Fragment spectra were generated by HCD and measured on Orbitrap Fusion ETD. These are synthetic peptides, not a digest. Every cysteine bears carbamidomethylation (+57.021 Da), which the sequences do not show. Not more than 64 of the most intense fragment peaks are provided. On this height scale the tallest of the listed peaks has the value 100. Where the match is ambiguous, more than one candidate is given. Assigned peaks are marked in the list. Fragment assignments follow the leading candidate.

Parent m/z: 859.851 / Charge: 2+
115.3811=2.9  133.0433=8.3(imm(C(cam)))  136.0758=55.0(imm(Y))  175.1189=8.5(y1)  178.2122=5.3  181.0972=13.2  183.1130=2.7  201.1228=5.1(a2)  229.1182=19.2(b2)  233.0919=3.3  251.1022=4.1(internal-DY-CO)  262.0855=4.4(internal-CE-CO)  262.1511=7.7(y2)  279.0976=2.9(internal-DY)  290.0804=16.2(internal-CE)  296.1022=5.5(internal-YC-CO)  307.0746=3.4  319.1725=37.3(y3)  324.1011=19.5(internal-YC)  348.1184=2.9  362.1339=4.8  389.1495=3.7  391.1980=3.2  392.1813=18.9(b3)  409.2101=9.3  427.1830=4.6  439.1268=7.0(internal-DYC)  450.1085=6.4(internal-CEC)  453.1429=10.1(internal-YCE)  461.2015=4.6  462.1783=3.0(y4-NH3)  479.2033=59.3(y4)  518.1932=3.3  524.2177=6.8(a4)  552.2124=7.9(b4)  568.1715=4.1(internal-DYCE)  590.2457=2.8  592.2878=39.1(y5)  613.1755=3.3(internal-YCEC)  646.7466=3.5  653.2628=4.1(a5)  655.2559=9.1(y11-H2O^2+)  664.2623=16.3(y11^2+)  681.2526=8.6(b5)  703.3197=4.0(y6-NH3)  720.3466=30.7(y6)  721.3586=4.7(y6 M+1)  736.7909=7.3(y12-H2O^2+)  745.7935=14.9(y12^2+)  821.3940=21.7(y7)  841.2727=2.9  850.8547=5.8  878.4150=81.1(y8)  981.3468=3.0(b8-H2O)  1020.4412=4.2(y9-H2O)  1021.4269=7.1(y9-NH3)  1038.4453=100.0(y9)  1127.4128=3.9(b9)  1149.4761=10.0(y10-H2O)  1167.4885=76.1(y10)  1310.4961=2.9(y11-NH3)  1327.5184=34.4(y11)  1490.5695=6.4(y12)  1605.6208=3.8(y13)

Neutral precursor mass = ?
Computed: 1717.687 Da. Method: (m/z − 1.00728) × 2.

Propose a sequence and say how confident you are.
LDYCECGTQLCGSR (99%)